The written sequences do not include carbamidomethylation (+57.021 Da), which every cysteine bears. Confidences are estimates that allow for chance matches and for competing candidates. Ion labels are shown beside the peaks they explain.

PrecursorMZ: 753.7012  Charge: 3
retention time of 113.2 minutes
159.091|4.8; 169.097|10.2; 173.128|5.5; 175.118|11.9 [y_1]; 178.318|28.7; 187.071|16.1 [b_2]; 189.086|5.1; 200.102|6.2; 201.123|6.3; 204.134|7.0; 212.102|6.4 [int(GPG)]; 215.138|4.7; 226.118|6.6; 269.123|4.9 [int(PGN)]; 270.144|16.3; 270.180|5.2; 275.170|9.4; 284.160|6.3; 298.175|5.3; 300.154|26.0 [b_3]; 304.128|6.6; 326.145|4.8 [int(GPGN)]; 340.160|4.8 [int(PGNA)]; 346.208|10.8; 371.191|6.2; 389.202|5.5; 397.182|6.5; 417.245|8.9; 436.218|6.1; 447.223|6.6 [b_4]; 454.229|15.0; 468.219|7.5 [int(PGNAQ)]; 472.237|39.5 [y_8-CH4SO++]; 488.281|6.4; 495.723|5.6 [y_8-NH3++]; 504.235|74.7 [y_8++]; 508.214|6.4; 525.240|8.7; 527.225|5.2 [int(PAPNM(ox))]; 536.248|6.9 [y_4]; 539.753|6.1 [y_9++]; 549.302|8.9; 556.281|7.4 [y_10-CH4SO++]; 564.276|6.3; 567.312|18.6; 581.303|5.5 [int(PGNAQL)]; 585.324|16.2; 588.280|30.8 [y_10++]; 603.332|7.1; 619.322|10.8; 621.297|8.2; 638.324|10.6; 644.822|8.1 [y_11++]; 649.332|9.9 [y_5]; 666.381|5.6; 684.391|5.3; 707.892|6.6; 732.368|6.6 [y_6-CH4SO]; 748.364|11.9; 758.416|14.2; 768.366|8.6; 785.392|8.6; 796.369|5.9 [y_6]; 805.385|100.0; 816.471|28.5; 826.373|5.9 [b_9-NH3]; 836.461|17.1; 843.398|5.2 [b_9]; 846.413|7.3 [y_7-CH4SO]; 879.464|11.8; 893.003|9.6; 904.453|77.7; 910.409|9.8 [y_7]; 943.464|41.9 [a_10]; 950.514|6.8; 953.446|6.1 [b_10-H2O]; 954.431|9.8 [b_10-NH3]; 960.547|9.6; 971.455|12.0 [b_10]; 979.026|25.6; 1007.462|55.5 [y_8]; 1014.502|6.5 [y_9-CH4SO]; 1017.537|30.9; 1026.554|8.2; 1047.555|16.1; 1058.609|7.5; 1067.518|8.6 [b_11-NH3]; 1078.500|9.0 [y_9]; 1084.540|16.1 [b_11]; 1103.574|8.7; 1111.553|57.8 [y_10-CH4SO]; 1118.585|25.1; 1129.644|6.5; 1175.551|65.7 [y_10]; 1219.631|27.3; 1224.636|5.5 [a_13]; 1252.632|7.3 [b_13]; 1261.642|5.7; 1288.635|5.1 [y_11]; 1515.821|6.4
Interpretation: GELFGPGNAQLPAPNM(ox)LM(ox)VDR (near certain, 98%)
Modified residues: oxidation on M16 and oxidation on M18
Chemical formula: C97H155N27O31S2
Calculated monoisotopic mass: 2258.0824 Da
Share of listed intensity explained: 45%
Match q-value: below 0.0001
Neutral mass: 2258.082 Da
Order taken from the database: G1-E2, G5-A9, M18-D20

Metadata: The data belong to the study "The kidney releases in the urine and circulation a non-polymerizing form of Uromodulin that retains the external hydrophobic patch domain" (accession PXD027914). Sample details: organism: Homo sapiens; method: Orbitrap Fusion Lumos, trypsin digest, EThcD. The proteins were cleaved with trypsin. These are HCD spectra.